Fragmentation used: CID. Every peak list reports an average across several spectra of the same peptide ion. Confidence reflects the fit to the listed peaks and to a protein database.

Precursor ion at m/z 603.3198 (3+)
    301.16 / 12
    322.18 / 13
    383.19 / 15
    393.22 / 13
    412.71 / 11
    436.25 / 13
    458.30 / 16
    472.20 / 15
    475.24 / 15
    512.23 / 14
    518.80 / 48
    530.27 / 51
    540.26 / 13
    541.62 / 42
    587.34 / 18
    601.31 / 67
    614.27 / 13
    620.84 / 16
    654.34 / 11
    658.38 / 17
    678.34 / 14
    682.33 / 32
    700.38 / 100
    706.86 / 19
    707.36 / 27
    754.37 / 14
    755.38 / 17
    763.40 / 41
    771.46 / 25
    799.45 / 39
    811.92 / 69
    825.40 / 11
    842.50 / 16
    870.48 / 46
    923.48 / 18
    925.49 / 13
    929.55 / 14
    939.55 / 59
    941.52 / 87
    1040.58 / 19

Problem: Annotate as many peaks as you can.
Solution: y2 322.18 | y3 393.22 | y4 530.27 | y5 601.31 | y5^2+ 301.16 | y6 700.38 | y7 799.45 | y8 870.48 | y9 941.52 | y10 1040.58 | y12^2+ 620.84 | y13^2+ 678.34 | y14^2+ 706.86 | y15^2+ 763.40 | y16^2+ 811.92 | y16^3+ 541.62 | internal PLGD 383.19 | internal PLGDE 512.23 | y14^2+ iso1 707.36

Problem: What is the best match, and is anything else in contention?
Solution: NAPLGDEAVAAVVAHAFR - 99%